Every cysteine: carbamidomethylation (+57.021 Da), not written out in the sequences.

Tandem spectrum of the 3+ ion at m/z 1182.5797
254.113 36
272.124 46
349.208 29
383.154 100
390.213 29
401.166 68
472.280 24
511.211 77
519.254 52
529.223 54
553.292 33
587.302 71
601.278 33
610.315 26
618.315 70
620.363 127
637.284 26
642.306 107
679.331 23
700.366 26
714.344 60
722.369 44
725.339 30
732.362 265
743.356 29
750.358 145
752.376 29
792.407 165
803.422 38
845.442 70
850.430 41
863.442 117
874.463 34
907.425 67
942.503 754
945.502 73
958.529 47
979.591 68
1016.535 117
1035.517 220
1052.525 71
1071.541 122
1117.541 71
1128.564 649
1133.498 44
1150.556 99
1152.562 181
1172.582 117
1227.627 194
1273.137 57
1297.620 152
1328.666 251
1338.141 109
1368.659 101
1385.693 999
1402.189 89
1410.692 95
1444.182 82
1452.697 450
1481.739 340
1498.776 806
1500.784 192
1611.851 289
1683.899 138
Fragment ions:
349.208,y3
620.363,y6
792.407,y8
907.425,y9
1035.517,y10
1150.556,y11
1297.620,y12
1410.692,y13
1481.739,y14
850.430,y16(2+)
1052.525,y19(2+)
1152.562,y21(2+)
1273.137,y23(2+)
1402.189,y25(2+)
1452.697,y26(2+)
272.124,b3
401.166,b4
529.223,b5
642.306,b6
743.356,b7
732.362,y14-H2O(2+)
1328.666,y24-H2O(2+)
1444.182,y26-NH3(2+)
254.113,b3-H2O
383.154,b4-H2O
511.211,b5-H2O
725.339,b7-H2O
1368.659,b24-H2O(2+)
Potential peptides:
1. [Acetyl]-AGTEQLTEEQIAEFKEAFALFDKDGDGTITTK (firm, 99%)
Precursor error: +2.1 ppm
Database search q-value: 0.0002
Source protein: EF-hand domain-containing protein (PPAR00522_LOCUS3499, A0A6U0U086)
Location: 2-33
Observed mass: 3544.717 Da
Order not fixed by the main ion series: A1-T3, Q10-I11, A12-E13, F14-E16, A17-F18, G25-D26, G27-I29, T30-K32
Likely co-fragmented peptide: YDLSSLAILGTVGEPINVEGWK/2 at m/z 1181.12, with y3 390.213, y4 519.254, b6 679.331, b7 750.358, y7 845.442, b8 863.442, y8 942.503, y9 1071.541, y10 1128.564, y11 1227.627, y13 1385.693, y14 1498.776

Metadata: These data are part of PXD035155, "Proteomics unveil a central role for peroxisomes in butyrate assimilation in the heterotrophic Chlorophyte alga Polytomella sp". Sample species: Polytomella sp. SAG 198.80. Conditions of this sample: strain: SAG 198.80; material: cells; medium: HAP medium with acetate (1 gC/L); time: exponential growth phase. Protease for the digest: trypsin. The spectra were recorded on Q Exactive HF.